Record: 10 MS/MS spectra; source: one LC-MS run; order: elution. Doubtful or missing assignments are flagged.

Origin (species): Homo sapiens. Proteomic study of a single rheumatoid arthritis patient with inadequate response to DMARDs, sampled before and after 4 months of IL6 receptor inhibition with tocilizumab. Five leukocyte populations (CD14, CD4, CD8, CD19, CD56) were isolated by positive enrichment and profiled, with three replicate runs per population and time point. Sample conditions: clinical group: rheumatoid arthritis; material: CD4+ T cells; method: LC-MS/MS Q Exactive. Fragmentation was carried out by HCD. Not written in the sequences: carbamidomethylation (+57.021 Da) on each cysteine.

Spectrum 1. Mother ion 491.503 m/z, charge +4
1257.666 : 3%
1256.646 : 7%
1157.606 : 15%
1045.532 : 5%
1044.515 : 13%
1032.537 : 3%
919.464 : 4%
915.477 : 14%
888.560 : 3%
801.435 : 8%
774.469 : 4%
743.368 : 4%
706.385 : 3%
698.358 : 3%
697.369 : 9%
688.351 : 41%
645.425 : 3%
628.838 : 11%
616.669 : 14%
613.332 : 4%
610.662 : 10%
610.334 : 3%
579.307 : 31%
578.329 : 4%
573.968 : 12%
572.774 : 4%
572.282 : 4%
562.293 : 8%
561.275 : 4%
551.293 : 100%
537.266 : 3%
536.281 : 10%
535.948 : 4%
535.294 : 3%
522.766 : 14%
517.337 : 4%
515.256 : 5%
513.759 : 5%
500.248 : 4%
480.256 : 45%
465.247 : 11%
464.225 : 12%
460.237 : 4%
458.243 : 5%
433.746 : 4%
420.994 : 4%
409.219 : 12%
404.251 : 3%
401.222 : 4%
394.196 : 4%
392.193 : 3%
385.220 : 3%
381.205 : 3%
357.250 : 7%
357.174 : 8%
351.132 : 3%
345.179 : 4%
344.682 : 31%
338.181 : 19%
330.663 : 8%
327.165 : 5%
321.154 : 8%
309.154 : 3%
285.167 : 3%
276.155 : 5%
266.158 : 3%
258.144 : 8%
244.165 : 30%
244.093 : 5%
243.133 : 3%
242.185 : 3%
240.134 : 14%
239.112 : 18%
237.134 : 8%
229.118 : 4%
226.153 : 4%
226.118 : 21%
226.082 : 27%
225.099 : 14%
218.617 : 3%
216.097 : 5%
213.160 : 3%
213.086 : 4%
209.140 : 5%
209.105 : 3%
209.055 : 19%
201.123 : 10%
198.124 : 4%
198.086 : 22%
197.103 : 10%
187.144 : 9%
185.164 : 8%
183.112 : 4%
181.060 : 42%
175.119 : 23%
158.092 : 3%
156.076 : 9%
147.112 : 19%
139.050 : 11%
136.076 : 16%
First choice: QNPQTHVIENLHAAAYR isolated at M+1 (very low) or Q[Deamidated]NPQTHVIENLHAAAYR (very low) or QN[Deamidated]PQTHVIENLHAAAYR (very low) or QNPQ[Deamidated]THVIENLHAAAYR (very low)
Precursor neutral mass: 1961.983 Da (M+1 peak)
Annotation (first sequence): immonium Y (136.08) | y1-NH3+ (158.09) | y1+ (175.12) | int VI-CO (185.16) | int PQ-CO (198.12) | int HA (209.11) | int HV-CO (209.14) | int VI (213.16) | int EN-CO (216.10) | b2-H2O+ (225.10) | b2-NH3+ (226.08) | int PQ (226.12) | int HV (237.13) | int TH (239.11) | int IE (243.13) | int EN (244.09) | int PQT-H2O (309.15) | y2-NH3+ (321.15) | int PQT (327.17) | y2+ (338.18) | y6++ (344.68) | int IEN (357.17) | y3-NH3+ (392.19) | b7-H2O++ (394.20) | y7++ (401.22) | y3+ (409.22) | y8++ (458.24) | int PQTH (464.23) | y12+++ (465.25) | y4+ (480.26) | y9-H2O++ (513.76) | b9-H2O++ (515.26) | y9++ (522.77) | y5+ (551.29) | b10-H2O++ (572.28) | b10-NH3++ (572.77) | y15+++ (573.97) | y10++ (579.31) | y11++ (628.84) | y6+ (688.35) | y12++ (697.37) | y7+ (801.44) | y8+ (915.48) | y9+ (1044.52) | y10+ (1157.61) | b11-H2O+ (1256.65)

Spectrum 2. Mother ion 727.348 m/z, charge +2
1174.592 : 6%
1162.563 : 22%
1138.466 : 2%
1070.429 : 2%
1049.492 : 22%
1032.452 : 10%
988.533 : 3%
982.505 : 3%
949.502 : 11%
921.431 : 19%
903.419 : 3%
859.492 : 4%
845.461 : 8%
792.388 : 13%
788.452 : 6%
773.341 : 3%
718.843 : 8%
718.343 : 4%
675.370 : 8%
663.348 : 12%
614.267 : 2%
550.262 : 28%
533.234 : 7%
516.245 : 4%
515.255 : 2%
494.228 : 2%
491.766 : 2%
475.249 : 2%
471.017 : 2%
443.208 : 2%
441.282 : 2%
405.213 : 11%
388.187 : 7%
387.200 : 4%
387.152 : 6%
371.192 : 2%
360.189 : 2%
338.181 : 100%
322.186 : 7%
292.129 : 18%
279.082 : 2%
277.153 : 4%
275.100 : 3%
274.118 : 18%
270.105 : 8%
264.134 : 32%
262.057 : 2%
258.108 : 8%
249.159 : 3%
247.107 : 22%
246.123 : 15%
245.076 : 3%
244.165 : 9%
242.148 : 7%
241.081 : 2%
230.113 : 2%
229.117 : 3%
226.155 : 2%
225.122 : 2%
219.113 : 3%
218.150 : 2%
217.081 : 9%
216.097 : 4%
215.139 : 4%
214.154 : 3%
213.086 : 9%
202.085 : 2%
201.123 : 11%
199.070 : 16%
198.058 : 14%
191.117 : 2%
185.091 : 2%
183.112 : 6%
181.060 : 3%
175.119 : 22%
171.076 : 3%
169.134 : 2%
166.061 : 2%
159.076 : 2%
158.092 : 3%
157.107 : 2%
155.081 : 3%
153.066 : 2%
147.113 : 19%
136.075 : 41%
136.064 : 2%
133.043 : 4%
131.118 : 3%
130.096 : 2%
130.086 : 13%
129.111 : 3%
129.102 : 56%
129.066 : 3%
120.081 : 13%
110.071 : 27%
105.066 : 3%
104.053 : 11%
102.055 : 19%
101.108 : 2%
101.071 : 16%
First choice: QYIQEEIPDYR (high)
Precursor neutral mass: 1452.681 Da
Annotation: a1+ (101.07) | immonium E (102.06) | immonium Y (136.08) | y1-H2O+ (157.11) | y1-NH3+ (158.09) | y1+ (175.12) | int PD-CO (185.09) | int PD (213.09) | int IQ-CO (214.15) | int QE-CO (230.11) | int IQ (242.15) | int YI-CO (249.16) | int QE (258.11) | a2+ (264.13) | b2-H2O+ (274.12) | b2-NH3+ (275.10) | int YI (277.15) | b2+ (292.13) | y2+ (338.18) | int IQE (371.19) | int QEE (387.15) | b3-H2O+ (387.20) | b3-NH3+ (388.19) | b3+ (405.21) | b4-H2O+ (515.26) | b4-NH3+ (516.25) | y4-NH3+ (533.23) | y4+ (550.26) | y5+ (663.35) | parent-H2O++ (718.34) | parent-NH3++ (718.84) | b6-H2O+ (773.34) | y6+ (792.39) | y7-H2O+ (903.42) | y7+ (921.43) | y8+ (1049.49) | y9+ (1162.56)

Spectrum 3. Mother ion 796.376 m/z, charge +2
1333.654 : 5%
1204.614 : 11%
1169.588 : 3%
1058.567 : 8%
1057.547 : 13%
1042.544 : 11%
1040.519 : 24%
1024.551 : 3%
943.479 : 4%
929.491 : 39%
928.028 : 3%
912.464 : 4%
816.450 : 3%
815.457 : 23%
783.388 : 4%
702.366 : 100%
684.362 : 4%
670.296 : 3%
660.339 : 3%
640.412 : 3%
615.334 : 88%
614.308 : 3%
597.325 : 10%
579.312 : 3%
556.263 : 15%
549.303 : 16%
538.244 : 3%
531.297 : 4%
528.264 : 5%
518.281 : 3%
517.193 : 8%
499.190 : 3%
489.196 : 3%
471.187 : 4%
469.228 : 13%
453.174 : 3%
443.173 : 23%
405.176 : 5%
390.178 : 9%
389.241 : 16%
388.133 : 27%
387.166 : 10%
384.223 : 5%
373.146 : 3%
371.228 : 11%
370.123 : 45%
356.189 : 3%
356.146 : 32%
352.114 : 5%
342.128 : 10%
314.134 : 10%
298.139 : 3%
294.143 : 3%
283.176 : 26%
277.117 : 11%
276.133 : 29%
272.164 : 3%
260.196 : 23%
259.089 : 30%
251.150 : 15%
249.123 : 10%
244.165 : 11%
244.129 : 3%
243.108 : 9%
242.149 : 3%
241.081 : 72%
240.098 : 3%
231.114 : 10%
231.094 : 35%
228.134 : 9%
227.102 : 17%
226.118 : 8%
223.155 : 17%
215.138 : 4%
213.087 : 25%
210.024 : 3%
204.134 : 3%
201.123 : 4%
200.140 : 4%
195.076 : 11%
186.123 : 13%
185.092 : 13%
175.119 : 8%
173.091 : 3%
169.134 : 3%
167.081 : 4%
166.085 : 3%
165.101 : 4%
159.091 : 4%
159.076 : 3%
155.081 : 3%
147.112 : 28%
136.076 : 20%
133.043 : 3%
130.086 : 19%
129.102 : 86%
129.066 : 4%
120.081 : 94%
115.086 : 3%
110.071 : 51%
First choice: EEEFQNISPEELK (high)
Precursor neutral mass: 1590.737 Da
Annotation: immonium F (120.08) | y1-H2O+ (129.10) | y1-NH3+ (130.09) | y1+ (147.11) | int SP-H2O (167.08) | int SP (185.09) | int NI-CO (200.14) | int IS (201.12) | int PE (227.10) | int NI (228.13) | a2+ (231.09) | b2-H2O+ (241.08) | int QN (243.11) | int EF-CO (249.12) | b2+ (259.09) | y2+ (260.20) | int FQ (276.13) | int EF (277.12) | int SPE (314.13) | int PEE (356.15) | int QNI (356.19) | b3-H2O+ (370.12) | y3-H2O+ (371.23) | int EFQ-H2O (387.17) | b3+ (388.13) | y3+ (389.24) | int FQN (390.18) | int EFQ (405.18) | int SPEE (443.17) | int PEEL (469.23) | b4-H2O+ (517.19) | y4+ (518.28) | y5-H2O+ (597.33) | y5+ (615.33) | y6-H2O+ (684.36) | y6+ (702.37) | y7+ (815.46) | y8-NH3+ (912.46) | y8+ (929.49) | y9-NH3+ (1040.52) | y9+ (1057.55) | y10+ (1204.61) | y11+ (1333.65)

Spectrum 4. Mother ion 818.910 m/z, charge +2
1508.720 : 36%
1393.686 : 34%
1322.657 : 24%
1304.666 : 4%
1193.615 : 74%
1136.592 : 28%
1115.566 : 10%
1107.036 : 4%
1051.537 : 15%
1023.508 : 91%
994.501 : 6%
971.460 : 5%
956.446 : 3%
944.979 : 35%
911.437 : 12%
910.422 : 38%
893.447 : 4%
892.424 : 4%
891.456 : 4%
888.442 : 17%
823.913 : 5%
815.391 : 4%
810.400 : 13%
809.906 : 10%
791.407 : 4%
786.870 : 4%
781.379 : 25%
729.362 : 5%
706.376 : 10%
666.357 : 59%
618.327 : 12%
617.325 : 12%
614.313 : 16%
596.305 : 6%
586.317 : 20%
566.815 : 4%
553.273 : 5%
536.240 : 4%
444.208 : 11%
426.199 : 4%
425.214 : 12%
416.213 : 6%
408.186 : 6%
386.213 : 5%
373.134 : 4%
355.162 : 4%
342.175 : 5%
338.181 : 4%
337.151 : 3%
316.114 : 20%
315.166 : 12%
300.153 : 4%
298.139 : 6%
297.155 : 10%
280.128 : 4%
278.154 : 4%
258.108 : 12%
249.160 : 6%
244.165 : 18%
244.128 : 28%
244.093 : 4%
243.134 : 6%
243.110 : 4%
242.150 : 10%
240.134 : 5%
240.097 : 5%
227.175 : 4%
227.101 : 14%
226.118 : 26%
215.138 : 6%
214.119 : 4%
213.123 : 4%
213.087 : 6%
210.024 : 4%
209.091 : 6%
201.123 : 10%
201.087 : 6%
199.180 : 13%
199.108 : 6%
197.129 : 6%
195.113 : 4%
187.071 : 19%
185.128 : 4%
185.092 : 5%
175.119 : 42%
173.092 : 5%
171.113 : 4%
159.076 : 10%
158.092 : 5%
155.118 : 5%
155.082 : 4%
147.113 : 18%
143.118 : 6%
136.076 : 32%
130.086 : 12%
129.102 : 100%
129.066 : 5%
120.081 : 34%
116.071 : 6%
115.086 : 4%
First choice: KDAEGILEDLQSYR (high)
Precursor neutral mass: 1635.805 Da
Annotation: immonium Y (136.08) | int GI-CO (143.12) | y1-NH3+ (158.09) | int DA-CO (159.08) | int GI (171.11) | int AE-CO (173.09) | y1+ (175.12) | int DA (187.07) | int IL-CO (199.18) | int AE (201.09) | int LE-CO (215.14) | b2-H2O+ (226.12) | b2-NH3+ (227.10) | int IL (227.18) | int AEG-H2O (240.10) | int LQ (242.15) | int LE (243.13) | b2+ (244.13) | int AEG (258.11) | b3-H2O+ (297.16) | b3-NH3+ (298.14) | int EGI (300.15) | b3+ (315.17) | int DAE (316.11) | y2+ (338.18) | int DAEG (373.13) | y3-NH3+ (408.19) | a4+ (416.21) | y3+ (425.21) | b4-H2O+ (426.20) | b4+ (444.21) | y4-NH3+ (536.24) | y4+ (553.27) | a6+ (586.32) | b6-H2O+ (596.31) | b6+ (614.31) | y5+ (666.36) | y6+ (781.38) | parent-H2O++ (809.91) | parent-NH3++ (810.40) | y7+ (910.42) | b9+ (971.46) | y8+ (1023.51) | y9+ (1136.59) | y10+ (1193.62) | y11+ (1322.66) | y12+ (1393.69) | y13+ (1508.72)

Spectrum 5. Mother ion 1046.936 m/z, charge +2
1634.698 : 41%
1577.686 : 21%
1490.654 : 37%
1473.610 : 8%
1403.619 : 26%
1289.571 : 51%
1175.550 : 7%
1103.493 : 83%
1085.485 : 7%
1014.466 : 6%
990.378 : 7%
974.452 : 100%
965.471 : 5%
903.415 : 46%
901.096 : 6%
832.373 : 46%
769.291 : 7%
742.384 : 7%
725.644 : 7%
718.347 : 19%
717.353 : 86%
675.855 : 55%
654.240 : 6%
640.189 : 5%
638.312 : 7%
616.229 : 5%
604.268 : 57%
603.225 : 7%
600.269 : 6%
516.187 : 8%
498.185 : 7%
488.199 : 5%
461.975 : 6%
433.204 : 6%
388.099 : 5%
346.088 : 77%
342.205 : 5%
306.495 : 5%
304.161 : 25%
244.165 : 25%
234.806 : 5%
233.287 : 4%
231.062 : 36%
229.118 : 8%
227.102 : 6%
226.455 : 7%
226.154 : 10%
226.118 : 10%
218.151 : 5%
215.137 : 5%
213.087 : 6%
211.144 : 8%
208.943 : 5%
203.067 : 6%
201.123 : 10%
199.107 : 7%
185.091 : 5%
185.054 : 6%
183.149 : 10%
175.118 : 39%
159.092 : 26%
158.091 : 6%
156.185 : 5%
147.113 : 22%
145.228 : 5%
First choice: DDDLGSSNWEAADLGNEER (high)
Precursor neutral mass: 2091.857 Da
Annotation: y1-NH3+ (158.09) | immonium W (159.09) | y1+ (175.12) | int DL-CO (201.12) | a2+ (203.07) | int DL (229.12) | b2+ (231.06) | y2+ (304.16) | b3+ (346.09) | y3+ (433.20) | b5-H2O+ (498.19) | b6+ (603.23) | y5+ (604.27) | y6+ (717.35) | y7+ (832.37) | y8+ (903.42) | y9+ (974.45) | b9+ (990.38) | y10-H2O+ (1085.49) | y10+ (1103.49) | y11+ (1289.57) | y12+ (1403.62) | y13-NH3+ (1473.61) | y13+ (1490.65) | y14+ (1577.69) | y15+ (1634.70)

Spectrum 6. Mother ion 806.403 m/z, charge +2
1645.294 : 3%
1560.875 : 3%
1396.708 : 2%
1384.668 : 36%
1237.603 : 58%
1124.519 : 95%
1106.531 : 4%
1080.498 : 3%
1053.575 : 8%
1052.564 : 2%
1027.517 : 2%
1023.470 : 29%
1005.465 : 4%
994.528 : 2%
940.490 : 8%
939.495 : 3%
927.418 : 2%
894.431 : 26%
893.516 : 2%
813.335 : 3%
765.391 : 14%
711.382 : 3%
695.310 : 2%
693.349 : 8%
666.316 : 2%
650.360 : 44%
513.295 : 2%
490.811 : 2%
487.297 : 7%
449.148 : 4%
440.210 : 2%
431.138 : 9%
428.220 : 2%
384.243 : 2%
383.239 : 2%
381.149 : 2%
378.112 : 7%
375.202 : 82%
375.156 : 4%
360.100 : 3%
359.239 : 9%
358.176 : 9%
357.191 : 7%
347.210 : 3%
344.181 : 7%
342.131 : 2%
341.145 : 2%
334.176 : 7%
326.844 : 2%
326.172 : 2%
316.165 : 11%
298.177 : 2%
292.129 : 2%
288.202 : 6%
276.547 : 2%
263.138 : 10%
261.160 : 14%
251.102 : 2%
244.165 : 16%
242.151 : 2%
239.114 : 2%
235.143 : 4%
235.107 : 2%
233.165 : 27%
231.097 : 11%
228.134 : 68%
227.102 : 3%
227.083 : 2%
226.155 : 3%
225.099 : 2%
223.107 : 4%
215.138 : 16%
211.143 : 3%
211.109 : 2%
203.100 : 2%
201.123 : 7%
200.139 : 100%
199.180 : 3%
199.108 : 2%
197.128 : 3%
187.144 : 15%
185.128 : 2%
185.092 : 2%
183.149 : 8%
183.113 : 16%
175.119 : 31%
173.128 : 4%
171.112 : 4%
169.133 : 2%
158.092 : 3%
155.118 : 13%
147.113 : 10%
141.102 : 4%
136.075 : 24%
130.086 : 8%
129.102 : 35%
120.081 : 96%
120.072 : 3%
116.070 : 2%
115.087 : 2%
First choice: NLFITEEDYQALR (high)
Precursor neutral mass: 1610.791 Da
Annotation: immonium F (120.08) | immonium Y (136.08) | y1-NH3+ (158.09) | y1+ (175.12) | int AL (185.13) | int IT-CO (187.14) | int IT-H2O (197.13) | a2+ (200.14) | int TE-CO (203.10) | b2-NH3+ (211.11) | int IT (215.14) | b2+ (228.13) | int TE (231.10) | int LF-CO (233.17) | int LF (261.16) | y2+ (288.20) | int YQ (292.13) | int ITE-H2O (326.17) | int ITE (344.18) | a3+ (347.21) | b3-H2O+ (357.19) | b3-NH3+ (358.18) | y3+ (359.24) | b3+ (375.20) | y4+ (487.30) | y5+ (650.36) | y6+ (765.39) | y7+ (894.43) | y8-H2O+ (1005.47) | y8+ (1023.47) | y9+ (1124.52) | y10+ (1237.60) | y11+ (1384.67)

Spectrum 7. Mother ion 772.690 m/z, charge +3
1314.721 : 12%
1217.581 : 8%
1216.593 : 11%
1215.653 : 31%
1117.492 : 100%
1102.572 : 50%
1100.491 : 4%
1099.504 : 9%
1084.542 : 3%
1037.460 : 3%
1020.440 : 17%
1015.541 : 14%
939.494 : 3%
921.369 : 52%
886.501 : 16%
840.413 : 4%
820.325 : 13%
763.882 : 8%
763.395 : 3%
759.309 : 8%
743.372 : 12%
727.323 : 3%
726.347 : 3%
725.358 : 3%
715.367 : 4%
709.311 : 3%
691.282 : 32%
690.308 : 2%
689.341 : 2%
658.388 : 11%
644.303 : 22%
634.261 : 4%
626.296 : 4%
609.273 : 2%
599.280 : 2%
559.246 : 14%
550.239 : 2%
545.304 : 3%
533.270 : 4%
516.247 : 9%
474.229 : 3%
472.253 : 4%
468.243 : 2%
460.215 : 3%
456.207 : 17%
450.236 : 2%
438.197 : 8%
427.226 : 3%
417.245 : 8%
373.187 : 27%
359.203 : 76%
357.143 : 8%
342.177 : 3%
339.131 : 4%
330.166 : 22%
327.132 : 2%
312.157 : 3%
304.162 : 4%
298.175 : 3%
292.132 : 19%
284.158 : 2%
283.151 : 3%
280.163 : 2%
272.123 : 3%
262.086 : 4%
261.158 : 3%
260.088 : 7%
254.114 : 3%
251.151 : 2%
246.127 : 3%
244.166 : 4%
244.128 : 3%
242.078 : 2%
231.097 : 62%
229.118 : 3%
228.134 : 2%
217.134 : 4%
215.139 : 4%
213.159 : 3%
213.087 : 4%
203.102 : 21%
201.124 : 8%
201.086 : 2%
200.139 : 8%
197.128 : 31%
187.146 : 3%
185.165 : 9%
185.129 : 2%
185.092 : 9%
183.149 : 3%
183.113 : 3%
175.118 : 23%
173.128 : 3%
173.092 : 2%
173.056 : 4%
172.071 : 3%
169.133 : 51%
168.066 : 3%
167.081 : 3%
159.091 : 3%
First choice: DGSPVPSSPFQVPVTEGCDPSR isolated at M+1 (fairly high)
Precursor neutral mass: 2315.048 Da (M+1 peak)
Annotation: b2+ (173.06) | y1+ (175.12) | b3-H2O+ (242.08) | int PSS-H2O (254.11) | b3+ (260.09) | int PSS (272.12) | int PVT-H2O (280.16) | int SPV (284.16) | int PVT (298.18) | int VTE-H2O (312.16) | int VTE (330.17) | b4-H2O+ (339.13) | y3-NH3+ (342.18) | b4+ (357.14) | y3+ (359.20) | int PFQ (373.19) | b5-H2O+ (438.20) | b5+ (456.21) | int SPFQ (460.22) | int PVPSS (468.24) | int PFQV (472.25) | y4+ (474.23) | int PSSPF (516.25) | y10-H2O++ (550.24) | y10++ (559.25) | y5+ (634.26) | int PSSPFQ (644.30) | y6+ (691.28) | b8-H2O+ (709.31) | b8+ (727.32) | y7+ (820.33) | y8+ (921.37) | y9+ (1020.44) | b11+ (1099.50) | y10+ (1117.49)

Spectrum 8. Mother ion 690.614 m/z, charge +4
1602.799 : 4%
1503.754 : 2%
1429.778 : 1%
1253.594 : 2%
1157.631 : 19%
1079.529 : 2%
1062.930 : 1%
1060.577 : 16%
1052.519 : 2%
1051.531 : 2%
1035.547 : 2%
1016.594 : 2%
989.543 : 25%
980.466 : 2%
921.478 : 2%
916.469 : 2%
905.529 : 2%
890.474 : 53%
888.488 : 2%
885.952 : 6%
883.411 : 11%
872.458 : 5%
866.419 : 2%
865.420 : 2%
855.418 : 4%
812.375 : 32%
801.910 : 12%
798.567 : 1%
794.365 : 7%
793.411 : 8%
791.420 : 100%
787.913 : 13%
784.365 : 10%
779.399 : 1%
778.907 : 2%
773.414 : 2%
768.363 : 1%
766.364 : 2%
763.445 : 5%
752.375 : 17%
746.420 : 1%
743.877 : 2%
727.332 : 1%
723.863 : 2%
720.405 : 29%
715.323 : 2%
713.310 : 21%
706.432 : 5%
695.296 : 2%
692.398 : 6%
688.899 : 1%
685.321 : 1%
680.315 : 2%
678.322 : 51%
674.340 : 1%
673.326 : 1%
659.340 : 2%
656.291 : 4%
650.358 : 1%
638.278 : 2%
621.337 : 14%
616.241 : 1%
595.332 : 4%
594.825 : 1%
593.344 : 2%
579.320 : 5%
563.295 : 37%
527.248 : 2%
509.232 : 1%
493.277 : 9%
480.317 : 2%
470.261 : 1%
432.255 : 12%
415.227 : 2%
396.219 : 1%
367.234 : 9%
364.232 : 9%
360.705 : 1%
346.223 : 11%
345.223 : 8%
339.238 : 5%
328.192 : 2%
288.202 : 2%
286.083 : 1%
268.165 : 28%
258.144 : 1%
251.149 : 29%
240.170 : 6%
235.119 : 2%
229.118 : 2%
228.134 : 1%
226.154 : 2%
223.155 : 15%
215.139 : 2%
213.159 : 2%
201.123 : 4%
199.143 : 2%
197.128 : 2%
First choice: HLLEQVAPKGDEEGVPAVVIDMSGLR (high)
Precursor neutral mass: 2758.427 Da
Annotation: int VP (197.13) | int VV (199.14) | int ID-CO (201.12) | int VI (213.16) | a2+ (223.16) | int PK (226.15) | int QV (228.13) | int ID (229.12) | b2+ (251.15) | int SGL (258.14) | int VAP (268.17) | y2+ (288.20) | y3-NH3+ (328.19) | y3+ (345.22) | b3-H2O+ (346.22) | b6++ (360.71) | b3+ (364.23) | int VPAV (367.23) | b7++ (396.22) | y4-NH3+ (415.23) | y4+ (432.26) | int LEQV (470.26) | int PAVVI (480.32) | b4+ (493.28) | int PKGDE (527.25) | y5+ (563.30) | y11++ (579.32) | b11++ (594.83) | b5+ (621.34) | int PKGDEE (656.29) | b12++ (659.34) | y6+ (678.32) | b6+ (720.41) | b13++ (723.86) | b14++ (752.38) | b15++ (801.91) | y8-H2O+ (872.46) | b17++ (885.95) | b8+ (888.49) | y8+ (890.47) | y9+ (989.54) | b9+ (1016.59) | y10+ (1060.58) | y11+ (1157.63) | b14+ (1503.75) | b15+ (1602.80)

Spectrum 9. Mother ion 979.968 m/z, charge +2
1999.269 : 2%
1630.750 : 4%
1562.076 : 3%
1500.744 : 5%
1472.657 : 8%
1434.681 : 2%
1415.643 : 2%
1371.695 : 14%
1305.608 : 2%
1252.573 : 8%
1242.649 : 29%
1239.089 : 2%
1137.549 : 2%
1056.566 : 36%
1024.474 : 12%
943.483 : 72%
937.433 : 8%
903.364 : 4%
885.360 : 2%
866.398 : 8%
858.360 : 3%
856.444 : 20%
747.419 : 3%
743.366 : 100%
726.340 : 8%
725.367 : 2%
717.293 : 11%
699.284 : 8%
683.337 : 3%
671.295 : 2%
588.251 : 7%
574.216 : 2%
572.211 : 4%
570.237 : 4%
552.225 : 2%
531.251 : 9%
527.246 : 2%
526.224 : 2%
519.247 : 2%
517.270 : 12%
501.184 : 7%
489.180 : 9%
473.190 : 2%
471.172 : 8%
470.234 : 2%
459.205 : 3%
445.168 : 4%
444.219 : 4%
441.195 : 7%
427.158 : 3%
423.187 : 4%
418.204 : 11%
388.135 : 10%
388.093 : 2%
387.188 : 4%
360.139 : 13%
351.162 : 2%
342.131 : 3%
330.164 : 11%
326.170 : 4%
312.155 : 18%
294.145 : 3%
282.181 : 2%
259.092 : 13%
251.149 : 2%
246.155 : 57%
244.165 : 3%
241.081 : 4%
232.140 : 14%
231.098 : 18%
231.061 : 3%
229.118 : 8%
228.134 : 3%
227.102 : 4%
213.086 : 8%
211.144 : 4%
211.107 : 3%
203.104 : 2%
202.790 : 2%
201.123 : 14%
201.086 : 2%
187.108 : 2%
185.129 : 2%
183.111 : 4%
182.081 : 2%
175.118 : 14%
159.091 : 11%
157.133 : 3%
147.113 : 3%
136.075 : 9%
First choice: EVTEEEWLSIPEVGDAR (high)
Precursor neutral mass: 1957.921 Da
Annotation: immonium W (159.09) | y1+ (175.12) | a2+ (201.12) | int TE-CO (203.10) | b2-H2O+ (211.11) | int IP (211.14) | int TE-H2O (213.09) | int PE (227.10) | b2+ (229.12) | int TE (231.10) | int EE-H2O (241.08) | y2+ (246.16) | int EE (259.09) | b3-H2O+ (312.16) | int PEV (326.17) | b3+ (330.16) | int TEE-H2O (342.13) | int TEE (360.14) | int EEE (388.14) | y4+ (418.20) | int EEW-H2O (427.16) | b4-H2O+ (441.20) | int EEW (445.17) | b4+ (459.21) | int TEEE (489.18) | y5+ (517.27) | b5-H2O+ (570.24) | int EEEW (574.22) | b5+ (588.25) | b6-H2O+ (699.28) | b6+ (717.29) | y7-H2O+ (725.37) | y7-NH3+ (726.34) | y7+ (743.37) | y8+ (856.44) | b7-H2O+ (885.36) | b7+ (903.36) | y9+ (943.48) | y10+ (1056.57) | y11+ (1242.65) | y12+ (1371.70) | y13+ (1500.74)

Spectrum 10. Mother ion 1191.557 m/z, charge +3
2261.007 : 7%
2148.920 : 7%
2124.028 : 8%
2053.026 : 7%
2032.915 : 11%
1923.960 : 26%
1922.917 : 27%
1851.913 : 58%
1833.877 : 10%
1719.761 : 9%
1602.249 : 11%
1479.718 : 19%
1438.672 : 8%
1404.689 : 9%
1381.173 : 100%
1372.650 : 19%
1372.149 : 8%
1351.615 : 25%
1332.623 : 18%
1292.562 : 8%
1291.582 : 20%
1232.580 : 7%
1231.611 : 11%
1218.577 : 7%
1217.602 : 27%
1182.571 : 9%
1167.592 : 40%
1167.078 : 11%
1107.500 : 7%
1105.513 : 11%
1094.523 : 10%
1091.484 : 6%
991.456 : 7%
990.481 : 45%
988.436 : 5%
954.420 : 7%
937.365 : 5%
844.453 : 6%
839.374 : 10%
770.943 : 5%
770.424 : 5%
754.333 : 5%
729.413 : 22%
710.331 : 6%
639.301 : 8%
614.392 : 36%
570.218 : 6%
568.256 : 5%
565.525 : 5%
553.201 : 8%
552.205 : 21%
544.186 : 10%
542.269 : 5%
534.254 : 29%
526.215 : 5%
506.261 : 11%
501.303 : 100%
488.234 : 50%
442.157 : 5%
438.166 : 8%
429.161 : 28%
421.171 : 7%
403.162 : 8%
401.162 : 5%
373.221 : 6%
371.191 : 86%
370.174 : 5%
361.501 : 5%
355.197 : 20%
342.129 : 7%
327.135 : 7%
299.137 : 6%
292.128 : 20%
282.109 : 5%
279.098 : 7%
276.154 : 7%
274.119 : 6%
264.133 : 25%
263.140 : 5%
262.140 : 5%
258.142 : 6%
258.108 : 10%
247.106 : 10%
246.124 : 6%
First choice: LEQYYDPSDEPIAEAPFKFDMELDDLPKEK (high)
Precursor neutral mass: 3571.649 Da
Annotation: int EQ (258.11) | y2-H2O+ (258.14) | int QY-CO (264.13) | y2+ (276.15) | int YD (279.10) | int QY (292.13) | int YY-CO (299.14) | int YY (327.14) | int DEP (342.13) | int PKE (355.20) | b3+ (371.19) | int PFK (373.22) | int EQY-H2O (403.16) | int EQY (421.17) | int PSDE (429.16) | int YYD (442.16) | y4+ (501.30) | a4+ (506.26) | int PSDEP (526.22) | b4+ (534.25) | int QYYD (570.22) | y5+ (614.39) | int PSDEPI (639.30) | y6+ (729.41) | y20++ (1167.08) | y10+ (1217.60) | y21++ (1231.61) | y11+ (1332.62) | y24-H2O++ (1372.15) | y24-NH3++ (1372.65) | y24++ (1381.17) | y25++ (1438.67) | y12+ (1479.72) | y15-H2O+ (1833.88) | y15+ (1851.91)